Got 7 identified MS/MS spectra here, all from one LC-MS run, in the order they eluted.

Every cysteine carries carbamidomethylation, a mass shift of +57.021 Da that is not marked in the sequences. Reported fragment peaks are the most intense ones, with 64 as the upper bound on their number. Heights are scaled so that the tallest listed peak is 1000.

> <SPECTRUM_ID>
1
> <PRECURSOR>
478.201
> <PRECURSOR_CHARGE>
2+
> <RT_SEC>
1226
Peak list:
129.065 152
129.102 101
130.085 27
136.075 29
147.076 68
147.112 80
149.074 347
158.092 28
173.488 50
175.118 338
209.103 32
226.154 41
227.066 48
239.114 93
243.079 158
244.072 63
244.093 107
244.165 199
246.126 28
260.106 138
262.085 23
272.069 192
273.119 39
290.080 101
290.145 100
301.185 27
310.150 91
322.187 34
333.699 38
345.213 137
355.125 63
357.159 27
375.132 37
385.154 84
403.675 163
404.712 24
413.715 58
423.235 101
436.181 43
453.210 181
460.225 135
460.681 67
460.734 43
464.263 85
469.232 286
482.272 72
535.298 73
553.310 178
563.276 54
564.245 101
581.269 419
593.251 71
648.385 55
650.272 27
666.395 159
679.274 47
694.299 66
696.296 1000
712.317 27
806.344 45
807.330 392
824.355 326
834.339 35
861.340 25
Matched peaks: 136.075 (imm(Y)) | 158.092 (y1-NH3) | 175.118 (y1) | 243.079 (b2-NH3) | 244.093 (internal QD) | 260.106 (b2) | 273.119 (y2-NH3) | 290.145 (y2) | 375.132 (b3) | 403.675 (y6-H2O^2) | 436.181 (y3-NH3) | 453.210 (y3) | 564.245 (y4-NH3) | 581.269 (y4) | 679.274 (y5-NH3) | 696.296 (y5) | 806.344 (y6-H2O) | 807.330 (y6-NH3) | 824.355 (y6)
First choice: MQDQYDR
Probability: 0.99
Calculated monoisotopic mass: 954.3865 Da; Precursor neutral mass: 954.387 Da
Likely also present: ECLAHTPK/2 at m/z 478.24, with 147.112 (y1) | 244.165 (y2) | 290.080 (b2) | 345.213 (y3) | 482.272 (y4) | 553.310 (y5) | 666.395 (y6)

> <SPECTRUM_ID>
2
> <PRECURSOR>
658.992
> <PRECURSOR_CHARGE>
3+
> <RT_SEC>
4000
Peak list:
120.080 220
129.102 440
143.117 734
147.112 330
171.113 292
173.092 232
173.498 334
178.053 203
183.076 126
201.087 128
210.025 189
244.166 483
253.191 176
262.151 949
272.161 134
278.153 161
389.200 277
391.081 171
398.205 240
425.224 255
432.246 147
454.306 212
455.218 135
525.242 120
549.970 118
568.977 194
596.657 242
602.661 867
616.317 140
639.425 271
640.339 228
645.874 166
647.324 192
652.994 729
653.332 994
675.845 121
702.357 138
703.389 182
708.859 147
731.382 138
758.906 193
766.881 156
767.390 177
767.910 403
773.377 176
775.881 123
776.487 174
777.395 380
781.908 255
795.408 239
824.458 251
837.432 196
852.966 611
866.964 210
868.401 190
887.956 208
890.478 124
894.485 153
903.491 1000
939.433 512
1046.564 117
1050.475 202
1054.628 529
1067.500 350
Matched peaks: 120.080 (imm(F)) | 129.102 (y1-H2O) | 147.112 (y1) | 173.092 (a2) | 183.076 (b2-H2O) | 201.087 (b2) | 278.153 (y2) | 389.200 (b7-H2O^2) | 398.205 (b7^2) | 425.224 (y3) | 525.242 (y9-H2O^2) | 640.339 (b6-H2O) | 652.994 (parent-H2O^3) | 653.332 (parent-NH3^3) | 675.845 (b12^2) | 702.357 (b13-H2O^2) | 708.859 (y12^2) | 766.881 (b14-H2O^2) | 773.377 (y13^2) | 775.881 (b14^2) | 777.395 (b7-H2O) | 795.408 (b7) | 837.432 (y14^2) | 868.401 (y7) | 887.956 (y15^2) | 890.478 (b8-H2O) | 939.433 (y8) | 1050.475 (y9-NH3) | 1067.500 (y9)
First choice: EATKEVHIQAENAEFMK
Probability: 0.99
Calculated monoisotopic mass: 1973.9517 Da; Source protein: Heme oxygenase 1 (Hmox1, P14901); Position in protein: 19-35; Precursor neutral mass: 1973.954 Da
Likely also present: GITGIEDKEAWHGKPLPK/3 at m/z 659.36, with 171.113 (b2) | 244.166 (y2) | 272.161 (b3) | 454.306 (y4) | 639.425 (y6) | 776.487 (y7)

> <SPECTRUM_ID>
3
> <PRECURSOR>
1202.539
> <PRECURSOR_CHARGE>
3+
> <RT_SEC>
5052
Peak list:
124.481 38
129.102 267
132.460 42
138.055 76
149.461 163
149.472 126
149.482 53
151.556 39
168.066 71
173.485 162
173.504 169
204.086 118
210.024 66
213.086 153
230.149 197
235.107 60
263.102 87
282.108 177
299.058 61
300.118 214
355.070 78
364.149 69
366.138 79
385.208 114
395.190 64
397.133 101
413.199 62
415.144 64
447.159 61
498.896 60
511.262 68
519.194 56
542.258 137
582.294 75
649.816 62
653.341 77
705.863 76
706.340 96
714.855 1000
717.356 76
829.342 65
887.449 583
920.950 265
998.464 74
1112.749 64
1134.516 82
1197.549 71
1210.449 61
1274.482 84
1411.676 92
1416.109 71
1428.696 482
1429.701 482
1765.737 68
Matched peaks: 213.086 (internal DP) | 230.149 (internal TK) | 235.107 (a2) | 263.102 (b2) | 282.108 (internal PDS-H2O) | 300.118 (internal PDS) | 364.149 (b3) | 385.208 (internal SIPS) | 415.144 (internal DPDS) | 511.262 (y4) | 542.258 (internal PSTQQ) | 582.294 (y5) | 653.341 (y6) | 706.340 (y13-NH3^2) | 714.855 (y13^2) | 717.356 (b6) | 887.449 (y8) | 920.950 (y17^2) | 1411.676 (y13-NH3) | 1428.696 (y13) | 1429.701 (y13 M+1) | 1765.737 (b16)
First choice: DFTKPQQCGAGEMAEDPDSIPSTQQPHAAHNQL
Probability: 0.90
Calculated monoisotopic mass: 3604.5947 Da; Precursor neutral mass: 3604.595 Da

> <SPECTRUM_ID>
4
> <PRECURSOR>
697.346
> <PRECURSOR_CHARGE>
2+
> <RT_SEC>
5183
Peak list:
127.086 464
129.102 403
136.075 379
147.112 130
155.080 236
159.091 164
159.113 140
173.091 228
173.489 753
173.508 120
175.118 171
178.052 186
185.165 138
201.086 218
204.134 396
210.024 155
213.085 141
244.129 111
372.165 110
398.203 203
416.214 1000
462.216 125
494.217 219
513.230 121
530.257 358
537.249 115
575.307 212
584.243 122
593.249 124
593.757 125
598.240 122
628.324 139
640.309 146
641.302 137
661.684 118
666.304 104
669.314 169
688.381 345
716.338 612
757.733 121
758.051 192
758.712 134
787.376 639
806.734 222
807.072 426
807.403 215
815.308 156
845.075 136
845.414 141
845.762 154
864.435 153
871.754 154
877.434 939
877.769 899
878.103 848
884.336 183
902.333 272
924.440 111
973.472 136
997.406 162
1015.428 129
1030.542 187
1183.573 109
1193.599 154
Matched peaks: 129.102 (y1-H2O) | 136.075 (imm(Y)) | 147.112 (y1) | 173.091 (a2) | 201.086 (b2) | 204.134 (y2) | 462.216 (y4) | 575.307 (y5) | 688.381 (y6) | 1030.542 (y9) | 1193.599 (y10)
First choice: AEYNEVLLEEGK
Probability: 0.90
Calculated monoisotopic mass: 1392.6773 Da; Source protein: Receptor-interacting serine/threonine-protein kinase 1 (Ripk1, Q60855); Position in protein: 54-65; Precursor neutral mass: 1392.677 Da
Likely also present: MSQSHEDSLTSVAWNPDGK/3 at m/z 696.98, with 416.214 (y4) | 530.257 (y5) | 716.338 (y6) | 973.472 (y9)

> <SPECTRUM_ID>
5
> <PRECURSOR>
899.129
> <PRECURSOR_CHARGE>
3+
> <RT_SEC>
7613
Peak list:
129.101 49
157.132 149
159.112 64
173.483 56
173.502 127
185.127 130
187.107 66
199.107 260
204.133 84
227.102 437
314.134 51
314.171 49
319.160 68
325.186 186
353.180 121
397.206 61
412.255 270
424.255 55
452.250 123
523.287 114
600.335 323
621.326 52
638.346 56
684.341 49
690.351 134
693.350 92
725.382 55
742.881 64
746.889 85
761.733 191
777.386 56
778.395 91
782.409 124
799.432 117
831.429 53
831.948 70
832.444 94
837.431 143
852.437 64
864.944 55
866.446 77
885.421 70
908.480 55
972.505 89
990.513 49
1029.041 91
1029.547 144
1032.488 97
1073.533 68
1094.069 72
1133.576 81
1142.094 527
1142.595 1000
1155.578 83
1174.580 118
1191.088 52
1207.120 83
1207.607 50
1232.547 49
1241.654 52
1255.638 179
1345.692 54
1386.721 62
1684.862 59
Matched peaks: 129.101 (y1-H2O) | 157.132 (a2) | 185.127 (b2) | 314.134 (internal SPE) | 314.171 (b3) | 412.255 (y4) | 523.287 (y5-H2O) | 621.326 (y6-NH3) | 638.346 (y6) | 690.351 (b12^2) | 725.382 (y7) | 746.889 (b13^2) | 782.409 (b14^2) | 831.948 (b15^2) | 832.444 (b15^2 M+1) | 864.944 (y15^2) | 885.421 (y8) | 1032.488 (y9) | 1155.578 (y20^2) | 1191.088 (y21^2) | 1255.638 (y22^2)
First choice: ALEATTEHIRQELAVFCSPEPPAK isolated at M+1
Probability: 0.90
Calculated monoisotopic mass: 2693.3483 Da; Precursor neutral mass: 2694.365 Da (M+1 peak)

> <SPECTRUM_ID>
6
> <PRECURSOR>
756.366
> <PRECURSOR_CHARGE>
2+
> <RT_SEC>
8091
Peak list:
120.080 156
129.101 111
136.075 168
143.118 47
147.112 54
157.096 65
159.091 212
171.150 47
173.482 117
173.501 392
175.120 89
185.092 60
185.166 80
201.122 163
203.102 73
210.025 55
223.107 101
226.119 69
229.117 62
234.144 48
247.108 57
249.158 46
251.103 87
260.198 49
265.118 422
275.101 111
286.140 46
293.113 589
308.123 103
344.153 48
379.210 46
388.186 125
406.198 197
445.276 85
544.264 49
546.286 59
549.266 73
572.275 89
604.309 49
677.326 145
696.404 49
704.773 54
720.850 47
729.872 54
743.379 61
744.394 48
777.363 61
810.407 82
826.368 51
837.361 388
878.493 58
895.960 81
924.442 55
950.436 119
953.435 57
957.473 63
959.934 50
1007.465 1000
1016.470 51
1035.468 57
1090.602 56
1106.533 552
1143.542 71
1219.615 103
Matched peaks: 129.101 (internal VG-CO) | 136.075 (imm(Y)) | 157.096 (internal VG) | 175.120 (y1) | 265.118 (a2) | 275.101 (b2-H2O) | 293.113 (b2) | 388.186 (b3-H2O) | 406.198 (b3) | 546.286 (y4) | 677.326 (y5) | 837.361 (y6) | 950.436 (y7) | 1007.465 (y8) | 1106.533 (y9) | 1219.615 (y10)
First choice: EYIVGLCMEIER
Probability: 0.99
Calculated monoisotopic mass: 1510.7160 Da; Source protein: Coatomer subunit alpha (Copa, Q8CIE6); Position in protein: 1059-1070; Precursor neutral mass: 1510.717 Da

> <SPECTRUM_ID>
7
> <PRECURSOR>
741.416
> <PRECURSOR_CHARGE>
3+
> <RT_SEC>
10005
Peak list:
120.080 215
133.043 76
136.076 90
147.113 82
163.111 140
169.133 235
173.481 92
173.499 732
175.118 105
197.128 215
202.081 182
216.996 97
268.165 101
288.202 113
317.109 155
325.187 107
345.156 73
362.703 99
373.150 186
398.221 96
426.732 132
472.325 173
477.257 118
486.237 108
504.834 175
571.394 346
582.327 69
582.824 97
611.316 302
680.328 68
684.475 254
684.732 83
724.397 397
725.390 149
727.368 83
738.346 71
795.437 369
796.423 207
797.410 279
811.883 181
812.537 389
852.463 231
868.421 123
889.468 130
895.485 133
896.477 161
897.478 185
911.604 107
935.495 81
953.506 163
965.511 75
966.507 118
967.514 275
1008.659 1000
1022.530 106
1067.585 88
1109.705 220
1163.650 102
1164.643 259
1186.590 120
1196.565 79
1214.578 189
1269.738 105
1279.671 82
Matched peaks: 133.043 (imm(C(cam))) | 169.133 (internal PV-CO) | 175.118 (y1) | 197.128 (internal PV) | 288.202 (y2) | 325.187 (internal PVQ) | 362.703 (b6^2) | 398.221 (b7^2) | 426.732 (b8^2) | 472.325 (y4) | 477.257 (b9^2) | 504.834 (y9^2) | 571.394 (y5) | 611.316 (b5) | 684.475 (y6) | 724.397 (b6) | 795.437 (b7) | 812.537 (y7) | 852.463 (b8) | 911.604 (y8) | 935.495 (b9-H2O) | 953.506 (b9) | 1008.659 (y9) | 1109.705 (y10) | 1186.590 (a11) | 1196.565 (b11-H2O) | 1214.578 (b11) | 1269.738 (y11)
First choice: RDPELLAGTCTPVQLVALIR
Probability: 0.99
Calculated monoisotopic mass: 2221.2253 Da; Source protein: Multiple inositol polyphosphate phosphatase 1 (Minpp1, Q9Z2L6); Position in protein: 69-88; Precursor neutral mass: 2221.226 Da

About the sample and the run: The analysed material came from Mus musculus. Proteins were cut into peptides with trypsin. Spectra were acquired by HCD fragmentation; the instrument was Orbitrap Fusion Lumos.